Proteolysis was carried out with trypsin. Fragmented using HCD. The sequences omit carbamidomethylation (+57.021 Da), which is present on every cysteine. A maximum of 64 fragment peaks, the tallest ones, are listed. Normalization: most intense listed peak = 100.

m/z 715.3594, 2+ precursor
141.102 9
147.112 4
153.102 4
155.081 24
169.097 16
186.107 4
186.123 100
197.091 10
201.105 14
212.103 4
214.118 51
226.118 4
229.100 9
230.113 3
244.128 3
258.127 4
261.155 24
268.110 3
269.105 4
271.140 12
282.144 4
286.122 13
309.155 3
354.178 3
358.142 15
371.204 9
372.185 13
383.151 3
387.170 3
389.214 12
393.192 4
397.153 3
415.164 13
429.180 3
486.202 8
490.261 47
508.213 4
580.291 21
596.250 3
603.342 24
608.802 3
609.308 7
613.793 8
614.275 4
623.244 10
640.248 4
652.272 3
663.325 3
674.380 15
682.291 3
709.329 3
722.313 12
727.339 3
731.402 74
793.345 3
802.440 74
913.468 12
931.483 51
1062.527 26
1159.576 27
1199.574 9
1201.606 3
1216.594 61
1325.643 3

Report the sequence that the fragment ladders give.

The 2+ precursor at m/z 715.3594 corresponds to a neutral mass of 1428.704 Da.

The y-ion series, read from the C-terminus, with a start of 19.018 (water plus a proton):
y1 147.112: +128.094 = K
y2 261.155: +114.043 = N
y3 389.214: +128.059 = Q
y4 490.261: +101.047 = T
y5 603.342: +113.081 = L/I
y6 674.380: +71.038 = A
y7 731.402: +57.022 = G
y8 802.440: +71.038 = A
y9 931.483: +129.043 = E
y10 1062.527: +131.044 = M
y11 1159.576: +97.049 = P
y12 1216.594: +57.018 = G
The whole peptide (MH+) lies 213.12 above the last y ion, matching possibly G + R, or N + V (order not shown)

b series, N-terminal residue first, counted from a proton (1.007):
b2 214.118: +213.111 = possibly G + R, or N + V (order not shown)
b3 271.140: +57.022 = G

So far the sequence reads <gap 213.111>GPMEAGALTQNK, with masses in place of the unread parts. L stands for leucine or isoleucine, which have the same mass.

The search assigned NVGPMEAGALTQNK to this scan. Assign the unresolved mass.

NV accounts for the 213.111 gap (calc. 213.111).
The peptide's calculated mass is 1428.703 Da.

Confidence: 0.99
Fragment assignments: 147.112 [y1]; 155.081 [int(GP)]; 186.123 [a2]; 197.091 [b2-NH3]; 201.105 [int(PM-CO)]; 212.103 [int(TQ-H2O)]; 214.118 [b2]; 229.100 [int(PM)]; 230.113 [int(TQ)]; 244.128 [y2-NH3]; 261.155 [y2]; 271.140 [b3]; 286.122 [int(GPM)]; 358.142 [int(PME)]; 371.204 [y3-H2O]; 372.185 [y3-NH3]; 389.214 [y3]; 415.164 [int(GPME)]; 429.180 [int(PMEA)]; 486.202 [int(PMEAG)]; 490.261 [y4]; 580.291 [y11 2+]; 603.342 [y5]; 608.802 [y12 2+]; 674.380 [y6]; 682.291 [b7-NH3]; 731.402 [y7]; 802.440 [y8]; 913.468 [y9-H2O]; 931.483 [y9]; 1062.527 [y10]; 1159.576 [y11]; 1199.574 [y12-NH3]; 1216.594 [y12]
Likely also present: MHNEQVQGLVSHDGM(ox)TGTQAVDDMSR, charge 4, m/z 715.57; its peaks: 269.105 [b2]; 383.151 [b3]; 393.192 [y3]; 623.244 [y5]; 640.248 [b5]; 722.313 [y6]; 793.345 [y7]